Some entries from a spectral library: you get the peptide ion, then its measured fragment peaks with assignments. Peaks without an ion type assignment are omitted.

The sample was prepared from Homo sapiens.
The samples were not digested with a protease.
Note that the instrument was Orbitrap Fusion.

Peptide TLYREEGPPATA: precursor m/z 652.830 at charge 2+
136.08 ... 2 Imm-Y
187.14 ... 5 a2+
191.10 ... 3 y2+
215.14 ... 2 b2+
266.15 ... 1 int(PPA)
456.25 ... 2 y5+
522.26 ... 2 b9++
557.78 ... 3 b10++
792.39 ... 7 b6+
849.41 ... 22 b7+
946.46 ... 3 b8+
1086.56 ... 9 a10+
1090.52 ... 8 y10+
1114.55 ... 11 b10+
1215.60 ... 14 b11+
1304.65 ... 100 prec+
Probability correct: 99%

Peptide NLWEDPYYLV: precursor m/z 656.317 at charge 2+
118.09 ... 4 y1+
136.08 ... 27 Imm-Y
159.09 ... 8 Imm-W
200.14 ... 11 a2+
228.13 ... 5 b2+
231.17 ... 18 y2+
233.13 ... 6 int(PY-CO)
249.16 ... 3 int(YL-CO)
261.12 ... 4 int(PY)
277.15 ... 3 int(YL)
376.15 ... 3 int(DPY)
394.23 ... 3 y3+
414.21 ... 6 b3+
424.19 ... 3 int(PYY)
431.16 ... 3 int(WED)
543.26 ... 3 b4+
640.27 ... 2 b5-H2O+
647.31 ... 2 prec-H2O++
654.35 ... 3 y5+
658.28 ... 7 b5+
755.33 ... 2 b6+
901.37 ... 3 b7-NH3+
918.40 ... 24 b7+
1064.44 ... 14 b8-NH3+
1081.46 ... 100 b8+
1084.50 ... 6 y8+
1177.52 ... 2 b9-NH3+
1194.54 ... 40 b9+
Probability correct: 99%